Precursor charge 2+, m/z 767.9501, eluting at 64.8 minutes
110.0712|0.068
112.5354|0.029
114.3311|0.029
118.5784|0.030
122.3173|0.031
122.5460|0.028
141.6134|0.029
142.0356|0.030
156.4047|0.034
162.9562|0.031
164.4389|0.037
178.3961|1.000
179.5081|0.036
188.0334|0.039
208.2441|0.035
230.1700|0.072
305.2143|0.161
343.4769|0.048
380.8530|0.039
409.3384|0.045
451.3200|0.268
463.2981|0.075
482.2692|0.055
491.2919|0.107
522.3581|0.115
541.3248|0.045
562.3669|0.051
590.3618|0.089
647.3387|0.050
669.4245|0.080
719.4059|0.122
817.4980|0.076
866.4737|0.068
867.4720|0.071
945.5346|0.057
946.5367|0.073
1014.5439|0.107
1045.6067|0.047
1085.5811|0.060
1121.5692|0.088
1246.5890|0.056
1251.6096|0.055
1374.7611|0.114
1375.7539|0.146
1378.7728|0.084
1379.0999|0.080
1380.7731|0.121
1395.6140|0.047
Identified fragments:
ion	m/z
y1	451.32
y2	522.36
y3	669.42
y5	945.53
b1	491.29
b2	590.36
b3	719.41
b4	866.47
a1	463.30
a2	562.37
tag ion	305.21
b4 isotope	867.47
Interpretation: [TMTpro]-WVEFFAK[TMTpro]
Probability: 99%
Chemical formula: C64[13C]14H113N11[15N]4O16
Theoretical neutral mass: 1533.8841 Da
Share of listed intensity explained: 30%
Backbone bonds with an ion: 6 of 6
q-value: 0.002
Stretches of unproven order: none

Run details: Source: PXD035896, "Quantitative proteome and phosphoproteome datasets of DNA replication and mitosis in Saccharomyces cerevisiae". Species: Saccharomyces cerevisiae. The protein sample was treated with trypsin for digestion. The peptide ions were fragmented by HCD.